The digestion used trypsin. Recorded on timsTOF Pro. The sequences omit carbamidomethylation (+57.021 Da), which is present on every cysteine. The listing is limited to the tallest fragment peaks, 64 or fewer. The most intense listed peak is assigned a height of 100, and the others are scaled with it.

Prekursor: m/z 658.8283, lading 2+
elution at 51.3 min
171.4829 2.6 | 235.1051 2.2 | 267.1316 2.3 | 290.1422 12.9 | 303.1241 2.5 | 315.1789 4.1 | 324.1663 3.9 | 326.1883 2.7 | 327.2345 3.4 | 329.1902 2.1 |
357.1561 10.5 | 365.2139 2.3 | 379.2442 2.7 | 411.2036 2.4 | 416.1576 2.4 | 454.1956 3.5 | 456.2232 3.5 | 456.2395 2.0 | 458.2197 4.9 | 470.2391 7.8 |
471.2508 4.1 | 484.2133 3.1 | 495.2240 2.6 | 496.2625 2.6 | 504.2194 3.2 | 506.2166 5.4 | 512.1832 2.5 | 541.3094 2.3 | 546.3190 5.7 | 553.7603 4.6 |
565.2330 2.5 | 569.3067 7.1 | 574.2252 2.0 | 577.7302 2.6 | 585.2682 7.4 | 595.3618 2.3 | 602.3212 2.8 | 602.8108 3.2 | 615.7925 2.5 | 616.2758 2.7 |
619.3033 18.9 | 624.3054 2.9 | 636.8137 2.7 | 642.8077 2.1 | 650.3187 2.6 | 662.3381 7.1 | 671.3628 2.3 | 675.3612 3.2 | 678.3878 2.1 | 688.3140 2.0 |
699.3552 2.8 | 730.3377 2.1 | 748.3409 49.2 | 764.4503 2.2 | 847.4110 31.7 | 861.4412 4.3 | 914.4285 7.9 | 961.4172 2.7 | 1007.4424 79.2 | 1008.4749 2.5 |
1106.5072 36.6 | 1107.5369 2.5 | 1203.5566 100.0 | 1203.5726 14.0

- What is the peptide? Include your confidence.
  IPVCVELTDDR [99%]

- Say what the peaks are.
  290.1422 is y2, 357.1561 is internal-PVC, 456.2232 is internal-PVCV, 470.2391 is b4, 495.2240 is y8-H2O²⁺, 504.2194 is y8²⁺, 506.2166 is y4, 541.3094 is a5, 553.7603 is y9²⁺, 569.3067 is b5, 585.2682 is internal-PVCVE, 619.3033 is y5, 650.3187 is parent-NH3²⁺, 730.3377 is y6-H2O, 748.3409 is y6, 847.4110 is y7, 1007.4424 is y8, 1106.5072 is y9, 1203.5726 is y10

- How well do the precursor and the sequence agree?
  The deviation from the calculated m/z of 658.8294 is -1.6 ppm.

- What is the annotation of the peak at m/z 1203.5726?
  Peak at m/z 1203.5726, assigned y10: the last 10 residues (PVCVELTDDR), charge 1+.

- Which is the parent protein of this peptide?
  Vitamin K-dependent protein S (pros1, A0A8C9YEC7, Sander lucioperca), residues 312 to 322.